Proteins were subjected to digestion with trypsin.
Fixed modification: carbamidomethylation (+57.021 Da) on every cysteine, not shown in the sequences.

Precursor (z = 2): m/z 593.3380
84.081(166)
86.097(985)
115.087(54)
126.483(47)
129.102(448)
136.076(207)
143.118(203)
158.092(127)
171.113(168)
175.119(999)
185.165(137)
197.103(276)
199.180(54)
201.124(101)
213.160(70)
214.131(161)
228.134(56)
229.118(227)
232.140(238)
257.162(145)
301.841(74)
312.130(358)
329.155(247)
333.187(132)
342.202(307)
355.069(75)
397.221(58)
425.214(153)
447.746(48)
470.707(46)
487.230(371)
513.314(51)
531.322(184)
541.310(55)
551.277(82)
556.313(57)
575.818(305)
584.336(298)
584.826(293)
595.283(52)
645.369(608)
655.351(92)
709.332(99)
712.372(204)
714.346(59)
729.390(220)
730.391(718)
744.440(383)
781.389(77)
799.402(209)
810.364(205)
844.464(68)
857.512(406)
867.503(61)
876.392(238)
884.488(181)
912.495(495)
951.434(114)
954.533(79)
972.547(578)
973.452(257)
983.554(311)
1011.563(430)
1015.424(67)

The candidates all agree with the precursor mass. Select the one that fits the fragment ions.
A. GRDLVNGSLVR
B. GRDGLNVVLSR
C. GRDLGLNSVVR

A = GRDLVNGSLVR. Matches (b and y ions) = 14 for A, 7 for B and 8 for C.

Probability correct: 99%
Peaks accounted for: imm. L/I = 86.10, y1-NH3 = 158.09, y1 = 175.12, int. LV-CO = 185.17, b2-NH3 = 197.10, int. SL = 201.12, int. LV = 213.16, b2 = 214.13, int. DL = 229.12, y2-NH3 = 257.16, b3-NH3 = 312.13, b3 = 329.16, b4-NH3 = 425.21, b9-H2O++ = 447.75, y5-H2O = 513.31, y5 = 531.32, b5 = 541.31, y10-NH3++ = 556.31, prec-H2O++ = 584.34, prec-NH3++ = 584.83, y6 = 645.37, b6 = 655.35, b7 = 712.37, y7 = 744.44, b8-H2O = 781.39, b8 = 799.40, y8 = 857.51, a9 = 884.49, b9 = 912.50, y9-H2O = 954.53, y9 = 972.55, b10 = 1011.56